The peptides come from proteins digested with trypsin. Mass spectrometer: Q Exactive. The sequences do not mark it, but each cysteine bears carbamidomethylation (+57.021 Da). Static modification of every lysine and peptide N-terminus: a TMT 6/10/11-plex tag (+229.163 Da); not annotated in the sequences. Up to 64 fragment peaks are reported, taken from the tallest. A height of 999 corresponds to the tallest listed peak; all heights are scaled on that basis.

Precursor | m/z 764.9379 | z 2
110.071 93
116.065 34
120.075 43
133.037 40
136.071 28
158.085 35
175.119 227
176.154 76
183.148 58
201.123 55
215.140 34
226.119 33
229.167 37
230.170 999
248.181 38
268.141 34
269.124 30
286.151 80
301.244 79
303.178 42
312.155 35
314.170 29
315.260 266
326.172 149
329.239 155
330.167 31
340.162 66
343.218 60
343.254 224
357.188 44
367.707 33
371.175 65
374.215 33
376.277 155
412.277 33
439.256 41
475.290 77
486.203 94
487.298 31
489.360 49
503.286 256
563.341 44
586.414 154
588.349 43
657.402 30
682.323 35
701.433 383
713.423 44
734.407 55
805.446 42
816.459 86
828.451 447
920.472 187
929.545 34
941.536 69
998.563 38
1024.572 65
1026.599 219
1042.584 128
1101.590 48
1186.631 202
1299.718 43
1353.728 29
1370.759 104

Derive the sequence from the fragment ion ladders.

At charge 2+, a precursor m/z of 764.9379 gives a neutral mass of 1527.861 Da.

Start at 19.018 (water plus a proton) and follow the y series from the C-terminus:
y1 175.119: +156.101 = R
y2 303.178: +128.059 = Q
y3 374.215: +71.037 = A
y4 487.298: +113.083 = L/I
y5 588.349: +101.051 = T
y6 701.433: +113.084 = L/I
y7 816.459: +115.026 = D
y8 929.545: +113.086 = L/I
y9 1026.599: +97.054 = P
y10 1186.631: +160.032 = C(+57.02)
From the final y ion to the full peptide (MH+): 342.24 = L/I with the terminal +229.16

For the b series, read from the N-terminus and start from a proton (1.007):
b1 343.254: +342.247 = L/I with the terminal +229.16
b2 503.286: +160.032 = C(+57.02)
b4 713.423: +210.137 = maybe L/I + P; order not shown
b5 828.451: +115.028 = D
b6 941.536: +113.085 = L/I
b7 1042.584: +101.048 = T

Assigned peptide ICPIDITLAQR, theoretical mass 1527.865 Da. Note that the steps do not separate L from I.

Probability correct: 99%
Annotation:
175.119 → y1
303.178 → y2
374.215 → y3
487.298 → y4
588.349 → y5
701.433 → y6
816.459 → y7
929.545 → y8
1026.599 → y9
1186.631 → y10
343.254 → b1
503.286 → b2
713.423 → b4
828.451 → b5
941.536 → b6
1042.584 → b7
286.151 → y2-NH3
357.188 → y3-NH3
1024.572 → b7-H2O
315.260 → a1
475.290 → a2
215.140 → IT internal
312.155 → DIT-H2O internal
326.172 → PID internal
330.167 → DIT internal
371.175 → CPI internal
439.256 → PIDI internal
486.203 → CPID internal
230.170 → intact tag